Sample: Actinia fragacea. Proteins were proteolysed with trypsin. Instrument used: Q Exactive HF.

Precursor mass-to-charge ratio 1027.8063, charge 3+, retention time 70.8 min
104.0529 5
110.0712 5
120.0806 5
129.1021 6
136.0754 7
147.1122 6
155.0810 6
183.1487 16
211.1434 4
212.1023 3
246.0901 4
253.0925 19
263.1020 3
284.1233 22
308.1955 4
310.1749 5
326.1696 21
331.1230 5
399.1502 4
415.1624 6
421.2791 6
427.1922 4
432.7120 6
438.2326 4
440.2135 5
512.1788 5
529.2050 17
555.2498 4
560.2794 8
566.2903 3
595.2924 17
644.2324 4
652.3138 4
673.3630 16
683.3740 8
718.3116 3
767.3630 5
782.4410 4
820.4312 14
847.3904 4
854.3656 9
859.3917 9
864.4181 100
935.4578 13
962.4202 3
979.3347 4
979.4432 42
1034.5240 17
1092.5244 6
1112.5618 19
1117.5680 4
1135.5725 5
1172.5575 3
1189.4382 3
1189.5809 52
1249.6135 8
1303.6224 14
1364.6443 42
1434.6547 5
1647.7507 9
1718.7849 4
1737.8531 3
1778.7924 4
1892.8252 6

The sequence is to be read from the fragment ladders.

The neutral mass is 3080.397 Da for the 3+ precursor at m/z 1027.8063.

y series from the C-terminal end, starting value H2O + H+ (19.018):
y1 147.1122: +128.0944 = K
y2 310.1749: +163.0627 = Y
y3 438.2326: +128.0577 = Q
y4 566.2903: +128.0577 = Q
y6 767.3630: +201.0727 = a gap that may be N + S (this step gives no order)
y7 864.4181: +97.0551 = P
y8 979.4432: +115.0251 = D
y9 1092.5244: +113.0812 = L/I
y10 1189.5809: +97.0565 = P
y11 1303.6224: +114.0415 = N
y12 1434.6547: +131.0323 = M
Mass difference, last y ion to MH+: 1646.75 = a gap, not read here

With a proton (1.007) as the starting point, the b ladder from the N-terminus reads:
b2 253.0925: +252.0852 = a gap that may be D + H (this step gives no order)
b? 560.2794: +307.1869 = a gap, not read here
b? 673.3630: +113.0836 = L/I
b? 820.4312: +147.0682 = F
b? 935.4578: +115.0266 = D
b? 1034.5240: +99.0662 = V
b? 1135.5725: +101.0485 = T
b? 1249.6135: +114.0410 = N
b? 1364.6443: +115.0308 = D
b? 1647.7507: +283.1064 = a gap, not read here
b? 1778.7924: +131.0417 = M
b? 1892.8252: +114.0328 = N

What the steps support is <252.0852><307.1869>LFDVTND<283.1064>MNPLDP<201.0727>QQYK; they leave the rest open. L stands for leucine or isoleucine, which have the same mass.

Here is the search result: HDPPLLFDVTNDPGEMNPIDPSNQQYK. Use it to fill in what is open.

HD weighs 252.086, for the gap of 252.0852.
PPL weighs 307.190, for the gap of 307.1869.
PGE weighs 283.117, for the gap of 283.1064.
SN weighs 201.075, for the gap of 201.0727.
Its calculated mass is 3080.419 Da, and the precursor gives 3080.397.

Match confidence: highly likely, 90%
Matched peaks:
104.0529 → imm. M
110.0712 → imm. H
120.0806 → imm. F
129.1021 → y1-H2O
136.0754 → imm. Y
147.1122 → y1
155.0810 → internal-PG
183.1487 → internal-PL-CO
211.1434 → internal-PL
212.1023 → internal-NP
246.0901 → internal-MN
253.0925 → b2
263.1020 → internal-FD
284.1233 → internal-PGE
308.1955 → internal-PPL
310.1749 → y2
326.1696 → internal-PID
331.1230 → internal-TND
399.1502 → internal-DPGE
415.1624 → internal-PGEM
421.2791 → internal-PPLL
427.1922 → internal-PSNQ
432.7120 → y7(2+)
438.2326 → y3
440.2135 → internal-NPID
529.2050 → internal-PGEMN
555.2498 → internal-PSNQQ
560.2794 → b5
566.2903 → y4
595.2924 → y10(2+)
652.3138 → y11(2+)
673.3630 → b6
683.3740 → internal-PPLLFD
718.3116 → internal-PSNQQY
767.3630 → y6
820.4312 → b7
847.3904 → y7-NH3
859.3917 → y15(2+)
864.4181 → y7
935.4578 → b8
962.4202 → y8-NH3
979.4432 → y8
1034.5240 → b9
1092.5244 → y9
1117.5680 → b10-H2O
1135.5725 → b10
1172.5575 → y10-NH3
1189.5809 → y10
1249.6135 → b11
1303.6224 → y11
1364.6443 → b12
1434.6547 → y12
1647.7507 → b15
1778.7924 → b16
1892.8252 → b17